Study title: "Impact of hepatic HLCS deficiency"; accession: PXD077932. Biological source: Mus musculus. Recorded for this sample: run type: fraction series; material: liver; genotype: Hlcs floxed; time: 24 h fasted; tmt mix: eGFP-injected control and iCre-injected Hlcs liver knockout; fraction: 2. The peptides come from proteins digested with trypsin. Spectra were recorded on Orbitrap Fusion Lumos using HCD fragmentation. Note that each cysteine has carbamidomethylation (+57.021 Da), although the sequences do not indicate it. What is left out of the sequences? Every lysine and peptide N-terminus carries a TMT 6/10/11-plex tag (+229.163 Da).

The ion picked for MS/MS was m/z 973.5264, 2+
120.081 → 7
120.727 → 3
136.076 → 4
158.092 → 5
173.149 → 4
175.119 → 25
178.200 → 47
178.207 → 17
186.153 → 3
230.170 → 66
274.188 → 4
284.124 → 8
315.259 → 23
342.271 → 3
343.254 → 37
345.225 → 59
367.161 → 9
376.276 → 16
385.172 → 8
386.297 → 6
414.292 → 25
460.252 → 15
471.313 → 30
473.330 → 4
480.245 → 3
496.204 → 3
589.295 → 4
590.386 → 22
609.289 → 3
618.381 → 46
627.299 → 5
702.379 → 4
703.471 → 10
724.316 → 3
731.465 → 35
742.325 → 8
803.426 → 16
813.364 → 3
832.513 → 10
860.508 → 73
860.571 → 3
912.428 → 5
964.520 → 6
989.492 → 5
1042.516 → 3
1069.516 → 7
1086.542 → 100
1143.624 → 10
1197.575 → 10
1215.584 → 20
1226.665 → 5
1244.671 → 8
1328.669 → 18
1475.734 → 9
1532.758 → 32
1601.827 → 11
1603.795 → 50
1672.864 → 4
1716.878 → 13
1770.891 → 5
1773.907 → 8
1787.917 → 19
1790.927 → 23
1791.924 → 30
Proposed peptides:
1. LAGFIEPGETIEDAVR [secure]
Mods: only the fixed ones
Precursor error: +1.2 ppm
Matched intensity: 77%
Cleavages seen: 14 of 15
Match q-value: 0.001
From protein: NAD-capped RNA hydrolase NUDT12 (Nudt12, Q9DCN1)
Taxon: Mus musculus
Fragment assignments: 120.081 [F immonium]; 158.092 [y1-NH3+]; 175.119 [y1+]; 230.170 [tag ion]; 274.188 [y2+]; 284.124 [internal EPG]; 315.259 [a1+]; 343.254 [b1+]; 345.225 [y3+]; 385.172 [internal PGET]; 386.297 [a2+]; 414.292 [b2+]; 460.252 [y4+]; 471.313 [b3+]; 589.295 [y5+]; 590.386 [a4+]; 618.381 [b4+]; 627.299 [internal PGETIE]; 702.379 [y6+]; 703.471 [a5+]; 731.465 [b5+]; 803.426 [y7+]; 832.513 [a6+]; 860.508 [b6+]; 964.520 [precursor-H2O++]; 989.492 [y9+]; 1069.516 [y10-NH3+]; 1086.542 [y10+]; 1143.624 [b9+]; 1197.575 [y11-H2O+]; 1215.584 [y11+]; 1226.665 [b10-H2O+]; 1244.671 [b10+]; 1328.669 [y12+]; 1475.734 [y13+]; 1532.758 [y14+]; 1601.827 [b13+]; 1603.795 [y15+]; 1672.864 [b14+]